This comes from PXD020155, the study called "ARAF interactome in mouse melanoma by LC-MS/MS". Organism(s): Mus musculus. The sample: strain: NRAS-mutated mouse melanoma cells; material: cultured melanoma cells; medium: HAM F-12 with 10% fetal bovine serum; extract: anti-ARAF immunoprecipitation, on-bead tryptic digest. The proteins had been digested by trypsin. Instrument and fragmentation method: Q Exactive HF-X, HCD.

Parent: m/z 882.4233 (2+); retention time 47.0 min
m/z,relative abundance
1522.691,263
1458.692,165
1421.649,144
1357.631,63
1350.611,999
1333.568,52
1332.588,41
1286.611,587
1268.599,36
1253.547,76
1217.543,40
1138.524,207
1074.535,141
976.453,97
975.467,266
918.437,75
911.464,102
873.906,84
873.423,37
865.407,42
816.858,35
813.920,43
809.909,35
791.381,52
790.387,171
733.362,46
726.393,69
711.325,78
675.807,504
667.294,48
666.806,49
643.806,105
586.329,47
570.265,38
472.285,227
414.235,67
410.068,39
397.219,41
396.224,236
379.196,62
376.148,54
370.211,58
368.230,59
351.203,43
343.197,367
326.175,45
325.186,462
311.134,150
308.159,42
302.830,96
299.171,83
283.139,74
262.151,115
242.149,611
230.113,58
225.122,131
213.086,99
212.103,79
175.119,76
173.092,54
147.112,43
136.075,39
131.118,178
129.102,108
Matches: {"LQTAPDYGQGM[Oxidation]NPISR": 0.99}
PTMs: oxidation on M11; Precursor error: +0.7 ppm; Share of listed intensity explained: 82%; Backbone bonds with an ion: 13 of 15; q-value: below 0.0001; Taxon: Mus musculus
Assignments: 175.119 = y1, 262.151 = y2, 472.285 = y4, 586.329 = y5, 733.362 = y6, 790.387 = y7, 918.437 = y8, 975.467 = y9, 1138.524 = y10, 1253.547 = y11, 1350.611 = y12, 675.807 = y12^2, 1421.649 = y13, 711.325 = y13^2, 1522.691 = y14, 242.149 = b2, 343.197 = b3, 414.235 = b4, 726.393 = y7-64, 911.464 = y9-64, 1074.535 = y10-64, 1286.611 = y12-64, 1332.588 = y12-18, 1333.568 = y12-17, 643.806 = y12-64^2, 666.806 = y12-18^2, 667.294 = y12-17^2, 1458.692 = y14-64, 225.122 = b2-17, 325.186 = b3-18, 326.175 = b3-17, 396.224 = b4-18, 873.423 = prec-18^2, 873.906 = prec-17^2, 173.092 = internal TA, 212.103 = internal NP, 213.086 = internal PD, 230.113 = internal QT, 376.148 = internal PDY, 136.075 = immonium Y